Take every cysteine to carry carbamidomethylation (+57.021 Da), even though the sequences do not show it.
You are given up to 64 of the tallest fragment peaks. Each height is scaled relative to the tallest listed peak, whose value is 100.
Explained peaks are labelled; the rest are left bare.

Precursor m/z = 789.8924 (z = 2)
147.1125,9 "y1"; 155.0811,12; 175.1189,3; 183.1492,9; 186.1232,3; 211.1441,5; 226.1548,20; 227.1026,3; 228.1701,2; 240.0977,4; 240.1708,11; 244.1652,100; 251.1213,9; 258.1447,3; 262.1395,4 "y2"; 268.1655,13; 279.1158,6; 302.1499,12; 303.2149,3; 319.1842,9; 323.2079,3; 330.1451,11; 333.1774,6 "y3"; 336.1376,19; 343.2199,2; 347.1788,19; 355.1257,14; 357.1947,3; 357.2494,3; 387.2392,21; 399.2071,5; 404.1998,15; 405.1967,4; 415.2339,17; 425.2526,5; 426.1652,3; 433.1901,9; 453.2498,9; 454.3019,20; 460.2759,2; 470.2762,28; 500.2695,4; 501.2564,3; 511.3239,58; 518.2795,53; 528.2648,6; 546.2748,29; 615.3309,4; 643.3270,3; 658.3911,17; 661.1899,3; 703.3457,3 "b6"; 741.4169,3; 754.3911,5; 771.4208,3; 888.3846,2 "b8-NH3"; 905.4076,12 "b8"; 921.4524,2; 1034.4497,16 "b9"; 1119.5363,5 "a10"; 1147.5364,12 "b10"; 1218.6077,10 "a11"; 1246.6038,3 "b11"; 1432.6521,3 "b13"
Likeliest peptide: RNVFGESDELVADK
P(correct): 90%
Runners-up: none close
Formula: C67H107N19O25; Calculated mass: 1577.7686 Da; Mass error: +1.1 ppm; Share of listed intensity explained: 12%; Order taken from the database: R1-E6, S7-D8

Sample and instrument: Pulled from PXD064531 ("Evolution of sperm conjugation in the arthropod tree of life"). Experimental condition: organism: Cuerna striata; material: spermatostyles (pooled from several males); extract: SDS-PAGE gel slice, in-gel tryptic digest; fraction: gel slice 4. The digest was prepared with trypsin. Instrument for these spectra: Orbitrap Fusion Lumos.